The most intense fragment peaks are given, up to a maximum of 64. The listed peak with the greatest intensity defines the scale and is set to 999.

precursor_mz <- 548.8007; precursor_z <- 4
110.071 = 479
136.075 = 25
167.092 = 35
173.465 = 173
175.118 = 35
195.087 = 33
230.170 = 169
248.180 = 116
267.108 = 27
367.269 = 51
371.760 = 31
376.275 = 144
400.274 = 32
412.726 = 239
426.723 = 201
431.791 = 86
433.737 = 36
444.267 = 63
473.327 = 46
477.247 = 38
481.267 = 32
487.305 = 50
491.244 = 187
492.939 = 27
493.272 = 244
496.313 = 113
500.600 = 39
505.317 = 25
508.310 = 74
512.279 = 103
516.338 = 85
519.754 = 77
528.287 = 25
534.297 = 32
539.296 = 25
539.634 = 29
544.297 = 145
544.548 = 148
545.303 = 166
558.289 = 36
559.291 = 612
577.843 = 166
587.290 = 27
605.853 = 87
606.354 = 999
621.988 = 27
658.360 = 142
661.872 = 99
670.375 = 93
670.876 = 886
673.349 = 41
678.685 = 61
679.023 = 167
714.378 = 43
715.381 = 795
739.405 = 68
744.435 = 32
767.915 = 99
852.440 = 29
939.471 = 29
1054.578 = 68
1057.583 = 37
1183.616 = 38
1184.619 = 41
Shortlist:
1. (tmt)-VDDVGHEGYEEK(tmt)K(tmt)	99%
PTMs: a TMT 6/10/11-plex tag on the N-terminus, a TMT 6/10/11-plex tag on K12 and a TMT 6/10/11-plex tag on K13
Share of listed intensity explained: 77%
Backbone bonds with an ion: 12 of 12
From protein: Putative very-long-chain protein (CTHT_0040520, G0SA02)
Location: 817-829
Species: Chaetomium thermophilum
Stretches of unproven order: none
Peaks accounted for: immonium H 110.071; immonium Y 136.075; int GH-CO 167.092; int GH 195.087; cleaved tag 230.170; int HE 267.108; y2++ 367.269; y1+ 376.275; b6++ 426.723; y3++ 431.791; b2+ 444.267; y4-H2O++ 487.305; b7++ 491.244; y8+++ 493.272; y4++ 496.313; y9+++ 512.279; b8++ 519.754; parent-H2O++++ 544.297; parent-NH3++++ 544.548; y10+++ 545.303; b3+ 559.291; y5++ 577.843; y6++ 606.354; y12+++ 621.988; b4+ 658.360; y7-H2O++ 661.872; y7++ 670.876; b5+ 715.381; y8++ 739.405; y9++ 767.915; b6+ 852.440

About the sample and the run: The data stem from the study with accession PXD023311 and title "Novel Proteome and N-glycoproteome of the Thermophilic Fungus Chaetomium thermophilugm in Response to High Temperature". Species sampled: Thermochaetoides thermophila. Recorded for this sample: strain: CGMCC 3.17990; material: mycelium; medium: CCM medium; time: 3 days growth; temperature: 30, 50 and 55 °C mixed in one TMT set; fraction: 4. Digested with trypsin. Spectra from Q Exactive Plus, fragmentation method HCD.